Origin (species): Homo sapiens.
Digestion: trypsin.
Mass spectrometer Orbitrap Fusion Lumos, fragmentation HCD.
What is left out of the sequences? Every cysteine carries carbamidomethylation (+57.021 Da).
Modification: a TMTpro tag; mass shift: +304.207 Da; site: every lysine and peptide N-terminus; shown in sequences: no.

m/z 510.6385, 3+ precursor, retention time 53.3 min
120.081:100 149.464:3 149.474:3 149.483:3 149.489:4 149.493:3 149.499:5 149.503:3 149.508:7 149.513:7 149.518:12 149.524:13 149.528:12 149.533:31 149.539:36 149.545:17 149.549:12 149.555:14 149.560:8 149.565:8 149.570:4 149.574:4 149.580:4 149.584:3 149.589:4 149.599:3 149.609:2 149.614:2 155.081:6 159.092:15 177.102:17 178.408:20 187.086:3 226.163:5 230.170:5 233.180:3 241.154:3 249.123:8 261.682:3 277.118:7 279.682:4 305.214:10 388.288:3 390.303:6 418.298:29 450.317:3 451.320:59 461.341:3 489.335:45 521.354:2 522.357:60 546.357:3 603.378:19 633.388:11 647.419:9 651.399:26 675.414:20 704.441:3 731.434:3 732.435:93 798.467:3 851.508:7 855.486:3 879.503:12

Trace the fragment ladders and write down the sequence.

The uncharged mass of the precursor at m/z 510.6385 (3+) is 1528.894 Da.

y series, read from the C-terminus, starting from water plus a proton (19.018):
y1 451.320: +432.302 = K(+304.21)
y2 522.357: +71.037 = A
y3 651.399: +129.042 = E
y4 798.467: +147.068 = F
y5 855.486: +57.019 = G
Delta (MH+ - last y): 674.41 = a gap, left open

The b ladder begins at 1.007 (a proton) and is read from the N-terminus:
b1 418.298: +417.291 = L/I with the terminal +304.21
b2 489.335: +71.037 = A
b3 675.414: +186.079 = W
b4 732.435: +57.021 = G
b5 879.503: +147.068 = F
Whole peptide (MH+, less water) minus the last b ion: 632.39 = a gap, left open

The peptide LAWGFEAK is the match, with a theoretical mass of 1528.890 Da. Note that the steps do not separate L from I.

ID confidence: very strong
Fragment ions:
m/z 120.08: imm. F
m/z 159.09: imm. W
m/z 226.16: y1++
m/z 249.12: internal FE-CO
m/z 261.68: y2++
m/z 277.12: internal FE
m/z 305.21: tag ion
m/z 390.30: a1
m/z 418.30: b1
m/z 451.32: y1
m/z 461.34: a2
m/z 489.34: b2
m/z 522.36: y2
m/z 633.39: y3-H2O
m/z 647.42: a3
m/z 651.40: y3
m/z 675.41: b3
m/z 704.44: a4
m/z 732.44: b4
m/z 798.47: y4
m/z 851.51: a5
m/z 855.49: y5
m/z 879.50: b5